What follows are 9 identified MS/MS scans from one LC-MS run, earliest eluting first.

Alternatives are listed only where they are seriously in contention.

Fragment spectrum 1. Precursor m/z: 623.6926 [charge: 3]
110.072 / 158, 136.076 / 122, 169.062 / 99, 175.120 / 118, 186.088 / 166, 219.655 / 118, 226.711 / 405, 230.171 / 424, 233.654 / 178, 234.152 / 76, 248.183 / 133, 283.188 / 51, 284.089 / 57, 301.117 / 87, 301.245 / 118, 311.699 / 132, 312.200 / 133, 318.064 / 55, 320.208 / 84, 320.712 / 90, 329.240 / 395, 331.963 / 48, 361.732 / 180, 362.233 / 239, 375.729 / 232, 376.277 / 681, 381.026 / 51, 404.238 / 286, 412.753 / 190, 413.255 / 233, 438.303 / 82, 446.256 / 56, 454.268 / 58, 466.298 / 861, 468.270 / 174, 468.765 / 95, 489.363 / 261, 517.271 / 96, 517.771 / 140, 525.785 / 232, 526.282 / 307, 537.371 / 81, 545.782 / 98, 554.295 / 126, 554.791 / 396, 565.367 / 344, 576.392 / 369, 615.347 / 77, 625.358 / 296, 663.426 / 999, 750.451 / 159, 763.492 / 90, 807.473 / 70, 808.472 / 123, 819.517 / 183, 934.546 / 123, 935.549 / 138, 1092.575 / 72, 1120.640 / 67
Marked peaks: 376.277 y1 | 489.363 y2 | 576.392 y3 | 663.426 y4 | 819.517 y6 | 934.546 y7 | 329.240 b1 | 466.298 b2 | 233.654 b2++ | 565.367 b3 | 283.188 b3++ | 311.699 b4++ | 750.451 b5 | 375.729 b5++ | 807.473 b6 | 404.238 b6++ | 468.270 b7++ | 525.785 b8++ | 554.295 b9++ | 615.347 y10-H2O++ | 517.271 b8-NH3++ | 545.782 b9-NH3++ | 301.245 a1 | 438.303 a2 | 537.371 a3 | 186.088 GQ internal | 301.117 GQD internal | 110.072 imm. H | 230.171 tag ion | 234.152 b2++ isotope | 468.765 b7++ isotope | 935.549 y7 isotope
Leading candidate: [+229.1629]-VHVGQGQDGVSSIK[+229.1629] (90%)

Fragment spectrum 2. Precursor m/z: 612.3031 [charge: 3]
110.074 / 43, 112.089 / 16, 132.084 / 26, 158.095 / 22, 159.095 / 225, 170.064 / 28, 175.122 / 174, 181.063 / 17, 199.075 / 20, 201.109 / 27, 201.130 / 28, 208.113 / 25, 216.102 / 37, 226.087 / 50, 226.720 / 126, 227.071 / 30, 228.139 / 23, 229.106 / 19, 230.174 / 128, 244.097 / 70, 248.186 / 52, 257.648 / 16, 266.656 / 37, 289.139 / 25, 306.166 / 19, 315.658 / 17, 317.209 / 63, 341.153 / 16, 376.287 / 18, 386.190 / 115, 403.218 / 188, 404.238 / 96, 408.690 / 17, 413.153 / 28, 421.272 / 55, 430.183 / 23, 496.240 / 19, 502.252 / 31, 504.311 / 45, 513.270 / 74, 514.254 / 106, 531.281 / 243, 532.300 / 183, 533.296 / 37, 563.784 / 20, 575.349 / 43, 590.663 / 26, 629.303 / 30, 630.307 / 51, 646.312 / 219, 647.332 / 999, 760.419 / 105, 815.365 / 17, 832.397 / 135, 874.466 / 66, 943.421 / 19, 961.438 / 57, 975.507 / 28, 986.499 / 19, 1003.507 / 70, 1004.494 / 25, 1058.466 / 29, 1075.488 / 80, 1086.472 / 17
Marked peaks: 175.122 y1 | 306.166 y2 | 403.218 y3 | 531.281 y4 | 646.312 y5 | 832.397 y6 | 961.438 y7 | 1075.488 y8 | 317.209 b1 | 404.238 b2 | 532.300 b3 | 647.332 b4 | 760.419 b5 | 874.466 b6 | 1003.507 b7 | 158.095 y1-NH3 | 289.139 y2-NH3 | 386.190 y3-NH3 | 513.270 y4-H2O | 514.254 y4-NH3 | 815.365 y6-NH3 | 943.421 y7-H2O | 1058.466 y8-NH3 | 630.307 b4-NH3 | 504.311 a3 | 975.507 a7 | 201.109 PM-CO internal | 216.102 SQ internal | 228.139 IN internal | 229.106 PM internal | 244.097 QD internal | 341.153 DQP internal | 430.183 NEW internal | 112.089 imm. R-NH3 | 159.095 imm. W | 230.174 tag ion | 533.296 b3 isotope | 1004.494 b7 isotope
Leading candidate: [+229.1629]-SSQDINEWDQPMR (99%)

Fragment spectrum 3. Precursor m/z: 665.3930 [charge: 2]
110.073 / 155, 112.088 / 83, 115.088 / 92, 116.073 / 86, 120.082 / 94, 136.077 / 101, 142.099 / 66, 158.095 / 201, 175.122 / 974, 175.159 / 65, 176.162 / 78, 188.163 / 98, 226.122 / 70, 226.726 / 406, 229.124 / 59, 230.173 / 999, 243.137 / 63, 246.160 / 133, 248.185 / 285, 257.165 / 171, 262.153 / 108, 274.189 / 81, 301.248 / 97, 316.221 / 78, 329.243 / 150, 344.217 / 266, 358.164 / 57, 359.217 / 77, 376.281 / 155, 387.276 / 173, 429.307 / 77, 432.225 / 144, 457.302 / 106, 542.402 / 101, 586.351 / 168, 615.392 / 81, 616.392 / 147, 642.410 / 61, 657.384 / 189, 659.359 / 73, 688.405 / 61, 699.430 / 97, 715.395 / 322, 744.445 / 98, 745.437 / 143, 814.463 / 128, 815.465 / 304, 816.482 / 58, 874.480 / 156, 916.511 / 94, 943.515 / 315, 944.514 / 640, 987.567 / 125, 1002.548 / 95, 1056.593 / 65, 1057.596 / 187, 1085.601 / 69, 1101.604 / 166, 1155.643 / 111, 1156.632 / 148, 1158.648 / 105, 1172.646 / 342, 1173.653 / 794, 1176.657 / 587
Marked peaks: 175.122 y1 | 274.189 y2 | 387.276 y3 | 615.392 y5 | 744.445 y6 | 344.217 b1 | 457.302 b2 | 586.351 b3 | 715.395 b4 | 814.463 b5 | 943.515 b6 | 1056.593 b7 | 1155.643 b8 | 158.095 y1-NH3 | 257.165 y2-NH3 | 316.221 a1 | 429.307 a2 | 358.164 EEV internal | 112.088 imm. R-NH3 | 230.173 tag ion | 1156.632 b8 isotope
Leading candidate: [+229.1629]-NLEEVEIVR (99%)

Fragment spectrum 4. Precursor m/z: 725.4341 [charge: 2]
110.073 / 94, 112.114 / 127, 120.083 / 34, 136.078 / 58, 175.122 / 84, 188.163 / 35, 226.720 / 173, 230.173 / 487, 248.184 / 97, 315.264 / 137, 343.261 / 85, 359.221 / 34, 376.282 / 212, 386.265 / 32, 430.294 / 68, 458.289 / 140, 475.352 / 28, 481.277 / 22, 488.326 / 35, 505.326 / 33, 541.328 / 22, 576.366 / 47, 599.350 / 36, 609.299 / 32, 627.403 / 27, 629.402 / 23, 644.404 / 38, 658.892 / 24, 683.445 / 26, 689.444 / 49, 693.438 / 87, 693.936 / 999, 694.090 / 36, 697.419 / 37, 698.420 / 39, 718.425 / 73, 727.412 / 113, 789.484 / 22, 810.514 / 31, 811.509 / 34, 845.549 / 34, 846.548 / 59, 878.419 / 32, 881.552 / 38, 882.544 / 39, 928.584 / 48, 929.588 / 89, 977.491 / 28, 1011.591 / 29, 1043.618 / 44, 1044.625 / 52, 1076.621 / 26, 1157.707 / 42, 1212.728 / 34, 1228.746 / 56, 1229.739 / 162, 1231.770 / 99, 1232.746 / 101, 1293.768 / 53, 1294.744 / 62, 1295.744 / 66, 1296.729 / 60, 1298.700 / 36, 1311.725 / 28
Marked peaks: 376.282 y1 | 505.326 y2 | 576.366 y3 | 845.549 y6 | 343.261 b1 | 458.289 b2 | 928.584 y7-CH4SO | 1043.618 y8-CH4SO | 541.328 b3-CH4SO | 697.419 b5-CH4SO | 810.514 b6-CH4SO | 881.552 b7-CH4SO | 315.264 a1 | 430.294 a2 | 693.438 p-CH4SO++ | 230.173 tag ion | 882.544 b7-CH4SO isotope | 1044.625 y8-CH4SO isotope
Leading candidate: [+229.1629]-IDM[+15.9949]GVLAEK[+229.1629] (99%)

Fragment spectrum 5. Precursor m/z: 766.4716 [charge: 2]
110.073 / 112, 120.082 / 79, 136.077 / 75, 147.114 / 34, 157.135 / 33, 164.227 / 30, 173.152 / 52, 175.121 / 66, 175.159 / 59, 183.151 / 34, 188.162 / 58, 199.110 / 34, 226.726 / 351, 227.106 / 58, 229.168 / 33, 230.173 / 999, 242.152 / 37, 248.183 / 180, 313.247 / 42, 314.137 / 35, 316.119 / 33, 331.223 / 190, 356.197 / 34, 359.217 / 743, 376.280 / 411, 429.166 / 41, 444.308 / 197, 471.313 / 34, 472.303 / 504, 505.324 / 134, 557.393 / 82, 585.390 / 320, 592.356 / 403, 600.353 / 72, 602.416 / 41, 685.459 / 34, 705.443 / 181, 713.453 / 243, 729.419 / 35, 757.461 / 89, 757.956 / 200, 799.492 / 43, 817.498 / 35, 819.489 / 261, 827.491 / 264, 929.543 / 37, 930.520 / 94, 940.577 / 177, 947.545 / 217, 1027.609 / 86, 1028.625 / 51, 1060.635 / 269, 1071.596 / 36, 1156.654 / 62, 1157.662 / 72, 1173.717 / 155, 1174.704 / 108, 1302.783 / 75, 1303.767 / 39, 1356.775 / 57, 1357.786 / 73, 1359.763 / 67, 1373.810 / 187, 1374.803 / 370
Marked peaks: 376.280 y1 | 505.324 y2 | 592.356 y3 | 705.443 y4 | 819.489 y5 | 947.545 y6 | 1060.635 y7 | 1173.717 y8 | 359.217 b1 | 472.303 b2 | 585.390 b3 | 713.453 b4 | 827.491 b5 | 940.577 b6 | 1027.609 b7 | 1156.654 b8 | 929.543 y6-H2O | 930.520 y6-NH3 | 331.223 a1 | 444.308 a2 | 557.393 a3 | 685.459 a4 | 799.492 a5 | 757.461 p-H2O++ | 757.956 p-NH3++ | 242.152 LQ internal | 356.197 LQN internal | 230.173 tag ion | 1028.625 b7 isotope | 1157.662 b8 isotope | 1174.704 y8 isotope
Leading candidate: [+229.1629]-EILQNLSEK[+229.1629] (99%)

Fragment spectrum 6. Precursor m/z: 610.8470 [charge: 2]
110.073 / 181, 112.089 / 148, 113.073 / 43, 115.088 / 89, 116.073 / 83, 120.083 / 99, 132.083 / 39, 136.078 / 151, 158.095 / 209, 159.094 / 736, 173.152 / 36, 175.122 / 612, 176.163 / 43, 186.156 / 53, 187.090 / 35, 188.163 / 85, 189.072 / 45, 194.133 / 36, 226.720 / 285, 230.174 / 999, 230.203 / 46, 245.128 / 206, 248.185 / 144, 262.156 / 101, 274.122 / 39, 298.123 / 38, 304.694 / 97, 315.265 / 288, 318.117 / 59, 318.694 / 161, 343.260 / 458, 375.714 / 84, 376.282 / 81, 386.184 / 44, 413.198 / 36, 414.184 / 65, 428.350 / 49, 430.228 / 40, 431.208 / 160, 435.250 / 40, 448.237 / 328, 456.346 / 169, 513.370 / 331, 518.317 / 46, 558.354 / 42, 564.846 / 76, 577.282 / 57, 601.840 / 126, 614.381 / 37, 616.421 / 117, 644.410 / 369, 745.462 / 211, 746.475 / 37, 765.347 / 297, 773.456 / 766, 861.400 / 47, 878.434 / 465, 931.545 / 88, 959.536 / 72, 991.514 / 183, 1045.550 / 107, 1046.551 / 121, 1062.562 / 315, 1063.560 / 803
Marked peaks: 175.122 y1 | 262.156 y2 | 448.237 y3 | 577.282 y4 | 765.347 y6 | 878.434 y7 | 343.260 b1 | 456.346 b2 | 513.370 b3 | 644.410 b4 | 773.456 b5 | 959.536 b6 | 158.095 y1-NH3 | 245.128 y2-NH3 | 430.228 y3-H2O | 431.208 y3-NH3 | 861.400 y7-NH3 | 315.265 a1 | 428.350 a2 | 616.421 a4 | 745.462 a5 | 931.545 a6 | 601.840 p-H2O++ | 189.072 GM internal | 274.122 WS internal | 318.117 GME internal | 112.089 imm. R-NH3 | 159.094 imm. W | 230.174 tag ion | 746.475 a5 isotope
Leading candidate: [+229.1629]-LLGMEWSR (99%)

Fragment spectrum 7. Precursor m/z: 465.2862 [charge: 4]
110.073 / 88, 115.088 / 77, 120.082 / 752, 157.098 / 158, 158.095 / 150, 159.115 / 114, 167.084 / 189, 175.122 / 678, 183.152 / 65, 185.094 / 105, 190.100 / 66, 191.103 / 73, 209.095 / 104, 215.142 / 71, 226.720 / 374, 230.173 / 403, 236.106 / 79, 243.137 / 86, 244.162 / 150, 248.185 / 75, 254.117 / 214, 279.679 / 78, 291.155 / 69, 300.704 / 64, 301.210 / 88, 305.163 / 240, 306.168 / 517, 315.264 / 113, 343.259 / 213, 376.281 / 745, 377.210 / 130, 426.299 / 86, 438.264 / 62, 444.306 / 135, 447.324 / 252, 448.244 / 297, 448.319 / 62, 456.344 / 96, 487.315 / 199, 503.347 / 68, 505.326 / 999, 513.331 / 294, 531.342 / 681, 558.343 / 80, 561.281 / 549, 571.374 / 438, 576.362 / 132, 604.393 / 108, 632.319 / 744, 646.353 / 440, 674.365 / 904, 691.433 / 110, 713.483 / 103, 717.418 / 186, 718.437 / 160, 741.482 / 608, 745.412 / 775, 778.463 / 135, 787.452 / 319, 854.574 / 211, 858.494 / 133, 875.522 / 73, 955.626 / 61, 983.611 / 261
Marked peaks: 376.281 y1 | 505.326 y2 | 604.393 y3 | 691.433 y4 | 778.463 y5 | 875.522 y6 | 438.264 y6++ | 343.259 b1 | 444.306 b2 | 531.342 b3 | 741.482 b5 | 854.574 b6 | 983.611 b7 | 487.315 y2-H2O | 244.162 y2-H2O++ | 858.494 y6-NH3 | 426.299 b2-H2O | 513.331 b3-H2O | 315.264 a1 | 503.347 a3 | 713.483 a5 | 955.626 a7 | 230.173 tag ion
Leading candidate: [+229.1629]-ITSPLLEPSSVEK[+229.1629] (99%)

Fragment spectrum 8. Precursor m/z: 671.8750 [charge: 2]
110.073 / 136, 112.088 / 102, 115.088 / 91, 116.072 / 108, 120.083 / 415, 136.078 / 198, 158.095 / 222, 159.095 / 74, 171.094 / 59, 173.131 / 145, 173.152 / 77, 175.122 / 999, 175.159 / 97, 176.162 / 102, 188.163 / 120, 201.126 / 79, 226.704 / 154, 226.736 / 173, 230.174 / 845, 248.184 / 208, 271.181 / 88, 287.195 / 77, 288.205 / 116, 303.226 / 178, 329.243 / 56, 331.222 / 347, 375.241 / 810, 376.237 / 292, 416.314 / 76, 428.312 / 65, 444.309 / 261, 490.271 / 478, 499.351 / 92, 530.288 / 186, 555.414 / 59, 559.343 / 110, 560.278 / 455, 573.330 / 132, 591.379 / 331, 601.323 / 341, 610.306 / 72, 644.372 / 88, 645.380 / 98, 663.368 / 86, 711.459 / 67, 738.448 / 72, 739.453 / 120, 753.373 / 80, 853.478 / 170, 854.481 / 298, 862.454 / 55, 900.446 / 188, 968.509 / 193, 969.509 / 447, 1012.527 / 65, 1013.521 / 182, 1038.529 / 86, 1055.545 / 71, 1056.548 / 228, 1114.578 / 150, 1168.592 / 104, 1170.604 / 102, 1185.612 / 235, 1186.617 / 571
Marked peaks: 175.122 y1 | 288.205 y2 | 375.241 y3 | 490.271 y4 | 1012.527 y8 | 331.222 b1 | 444.309 b2 | 591.379 b3 | 738.448 b4 | 853.478 b5 | 968.509 b6 | 1055.545 b7 | 158.095 y1-NH3 | 271.181 y2-NH3 | 303.226 a1 | 416.314 a2 | 663.368 p-NH3++ | 112.088 imm. R-NH3 | 120.083 imm. F | 230.174 tag ion
Leading candidate: [+229.1629]-TLFFDDSIR (90%) or [+229.1629]-TIFFDDSIR (10%)
I/L variants: identical fragment masses.

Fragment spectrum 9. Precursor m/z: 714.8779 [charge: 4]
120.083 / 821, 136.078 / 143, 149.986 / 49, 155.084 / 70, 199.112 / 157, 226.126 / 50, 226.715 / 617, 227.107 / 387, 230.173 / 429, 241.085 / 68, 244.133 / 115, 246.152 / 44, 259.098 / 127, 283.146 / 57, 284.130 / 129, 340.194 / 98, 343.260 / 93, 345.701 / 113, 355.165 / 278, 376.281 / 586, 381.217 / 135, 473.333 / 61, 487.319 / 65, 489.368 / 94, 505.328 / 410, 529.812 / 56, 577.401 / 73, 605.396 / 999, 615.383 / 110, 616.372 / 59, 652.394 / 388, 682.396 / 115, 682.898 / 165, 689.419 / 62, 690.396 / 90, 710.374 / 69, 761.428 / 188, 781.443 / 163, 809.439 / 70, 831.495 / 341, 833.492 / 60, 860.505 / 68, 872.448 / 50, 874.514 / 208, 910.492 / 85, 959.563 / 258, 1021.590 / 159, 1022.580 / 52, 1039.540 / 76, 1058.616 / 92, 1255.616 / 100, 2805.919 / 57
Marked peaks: 376.281 y1 | 505.328 y2 | 652.394 y3 | 781.443 y4 | 910.492 y5 | 1039.540 y6 | 1255.616 y8 | 343.260 b1 | 605.396 b3 | 831.495 b5 | 959.563 b6 | 1058.616 b7 | 487.319 y2-H2O | 577.401 a3 | 710.374 p-H2O++++ | 155.084 GP internal | 199.112 PE-CO internal | 227.107 PE internal | 241.085 EE-H2O internal | 259.098 EE internal | 284.130 GPE internal | 340.194 PEL internal | 355.165 PEQ internal | 120.083 imm. F | 136.078 imm. Y | 230.173 tag ion
Leading candidate: [+229.1629]-LYVPEQVFGPELSEEEEFEK[+229.1629] (99%)

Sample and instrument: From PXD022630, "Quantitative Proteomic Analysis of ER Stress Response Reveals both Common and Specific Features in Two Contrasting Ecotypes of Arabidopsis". The sample was taken from Arabidopsis thaliana. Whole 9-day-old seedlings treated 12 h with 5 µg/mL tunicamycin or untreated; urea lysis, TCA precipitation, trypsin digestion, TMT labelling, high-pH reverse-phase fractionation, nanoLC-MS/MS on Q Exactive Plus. Recorded for this sample: material: whole seedlings. Enzymatic digestion was performed using trypsin. Ions fragmented via HCD.